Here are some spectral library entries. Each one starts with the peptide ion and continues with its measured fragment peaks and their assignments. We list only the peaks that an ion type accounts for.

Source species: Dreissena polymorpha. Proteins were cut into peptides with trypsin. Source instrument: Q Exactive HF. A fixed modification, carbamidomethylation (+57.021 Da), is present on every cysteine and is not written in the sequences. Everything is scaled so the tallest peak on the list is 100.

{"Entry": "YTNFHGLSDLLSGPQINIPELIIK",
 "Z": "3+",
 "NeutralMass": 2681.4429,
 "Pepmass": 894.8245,
 "msms": [[198.12, 7, "internal PQ-CO"], [201.12, 9, "internal LS"], [226.12, 46, "internal PQ"], [227.10, 10, "internal PE"], [228.13, 7, "internal IN"], [229.12, 6, "internal DL"], [260.20, 22, "y2"], [283.14, 9, "internal GPQ"], [339.20, 7, "internal PQI"], [340.19, 35, "internal IPE"], [370.17, 28, "internal SGPQ"], [373.28, 8, "y3"], [453.27, 37, "internal IPEL"], [486.37, 8, "y4"], [712.46, 100, "y6"], [825.55, 22, "y7"], [833.39, 12, "b7"], [873.51, 7, "y16-NH3++"], [922.55, 18, "y8-NH3"], [939.59, 45, "y8"], [1035.45, 56, "b9"], [1052.66, 22, "y9"], [1148.54, 59, "b10"], [1261.62, 27, "b11"], [1277.76, 8, "y11"], [1330.65, 24, "b12-H2O"], [1348.66, 9, "b12"], [1387.66, 18, "b13-H2O"], [1405.66, 11, "b13"], [1406.67, 11, "b13 M+1"]]}
ID confidence: confident, 99%

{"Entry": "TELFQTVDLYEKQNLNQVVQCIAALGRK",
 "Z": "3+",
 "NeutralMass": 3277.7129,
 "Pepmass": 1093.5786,
 "msms": [[228.13, 7, "internal NL"], [231.10, 100, "b2"], [233.17, 10, "internal LF-CO"], [243.13, 5, "internal EL"], [261.16, 4, "internal LF"], [276.13, 13, "internal FQ"], [326.17, 5, "b3-H2O"], [344.18, 66, "b3"], [360.23, 25, "y3"], [389.22, 4, "internal LFQ"], [429.23, 4, "internal TVDL"], [444.21, 4, "internal QTVD"], [463.26, 5, "a4"], [473.32, 12, "y4"], [491.25, 6, "b4"], [500.28, 4, "y9-NH3++"], [544.36, 18, "y5"], [601.30, 4, "b5-H2O"], [615.40, 30, "y6"], [619.31, 4, "b5"], [720.36, 5, "b6"], [728.47, 13, "y7"], [888.50, 36, "y8"], [970.54, 6, "y17++"], [999.55, 6, "y9-NH3"], [1016.57, 54, "y9"], [1035.07, 16, "y18++"], [1115.63, 63, "y10"], [1173.14, 20, "y20++"], [1214.71, 33, "y11"], [1230.66, 28, "y21++"], [1280.19, 16, "y22++"], [1322.19, 12, "y23-NH3++"], [1330.72, 31, "y23++"], [1342.75, 14, "y12"], [1386.22, 22, "y24-NH3++"], [1394.74, 16, "y24++"], [1456.82, 27, "y13"], [1468.26, 11, "y25++"], [1569.89, 11, "y14"], [1812.00, 13, "y16"]]}
ID confidence: confident, 99%